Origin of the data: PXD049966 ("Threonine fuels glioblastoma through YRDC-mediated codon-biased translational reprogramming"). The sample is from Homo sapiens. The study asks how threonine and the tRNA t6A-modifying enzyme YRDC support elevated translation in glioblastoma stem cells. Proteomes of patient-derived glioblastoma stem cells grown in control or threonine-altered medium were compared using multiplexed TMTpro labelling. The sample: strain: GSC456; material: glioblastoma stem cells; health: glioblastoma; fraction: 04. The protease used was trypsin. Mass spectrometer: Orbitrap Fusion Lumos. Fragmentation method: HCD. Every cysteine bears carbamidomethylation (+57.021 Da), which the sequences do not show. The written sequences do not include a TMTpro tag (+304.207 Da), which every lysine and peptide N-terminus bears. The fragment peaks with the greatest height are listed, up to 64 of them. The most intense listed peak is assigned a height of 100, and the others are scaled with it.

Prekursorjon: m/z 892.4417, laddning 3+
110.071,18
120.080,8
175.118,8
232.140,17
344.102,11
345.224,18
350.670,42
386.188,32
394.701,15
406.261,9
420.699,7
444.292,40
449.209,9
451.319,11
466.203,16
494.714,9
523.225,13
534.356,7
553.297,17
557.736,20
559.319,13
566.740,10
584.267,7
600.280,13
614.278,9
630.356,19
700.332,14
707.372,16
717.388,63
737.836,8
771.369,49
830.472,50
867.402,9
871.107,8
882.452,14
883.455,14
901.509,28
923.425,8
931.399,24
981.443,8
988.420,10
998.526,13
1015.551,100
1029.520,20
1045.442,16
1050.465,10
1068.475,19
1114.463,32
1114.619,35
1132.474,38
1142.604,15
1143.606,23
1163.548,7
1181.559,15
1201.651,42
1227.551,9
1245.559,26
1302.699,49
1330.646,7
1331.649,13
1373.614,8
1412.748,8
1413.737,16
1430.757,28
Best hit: TM(ox)M(ox)ACGGSIQTSVNALSADVLGR [0.99]
Modified residues: oxidation on M2 and oxidation on M3 | Elemental formula: C102[13C]7H188N30[15N]2O39S3 | Explained intensity: 69% | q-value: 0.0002 | Taxon: Homo sapiens | Neutral mass: 2674.303 Da | Stretches of unproven order: none
Explained peaks:
110.071,18 unassigned
120.080,8 unassigned
175.118,8 y(1)
232.140,17 y(2)
344.102,11 unassigned
345.224,18 y(3)
350.670,42 unassigned
386.188,32 unassigned
394.701,15 unassigned
406.261,9 b(1)
420.699,7 unassigned
444.292,40 y(4)
449.209,9 unassigned
451.319,11 unassigned
466.203,16 unassigned
494.714,9 unassigned
523.225,13 unassigned
534.356,7 unassigned
553.297,17 b(2)
557.736,20 unassigned
559.319,13 y(5)
566.740,10 unassigned
584.267,7 unassigned
600.280,13 unassigned
614.278,9 unassigned
630.356,19 y(6)
700.332,14 b(3)
707.372,16 y(14)-NH3++
717.388,63 y(7)
737.836,8 unassigned
771.369,49 b(4)
830.472,50 y(8)
867.402,9 b(5)-CH4SO
871.107,8 p-CH4SO+++
882.452,14 unassigned
883.455,14 unassigned
901.509,28 y(9)
923.425,8 unassigned
931.399,24 b(5)
981.443,8 b(7)-CH4SO
988.420,10 b(6)
998.526,13 y(10)-NH3
1015.551,100 y(10)
1029.520,20 unassigned
1045.442,16 b(7)
1050.465,10 unassigned
1068.475,19 b(8)-CH4SO
1114.463,32 b(8)-H2O
1114.619,35 y(11)
1132.474,38 b(8)
1142.604,15 unassigned
1143.606,23 unassigned
1163.548,7 unassigned
1181.559,15 b(9)-CH4SO
1201.651,42 y(12)
1227.551,9 b(9)-H2O
1245.559,26 b(9)
1302.699,49 y(13)
1330.646,7 unassigned
1331.649,13 unassigned
1373.614,8 b(10)
1412.748,8 y(14)-H2O
1413.737,16 y(14)-NH3
1430.757,28 y(14)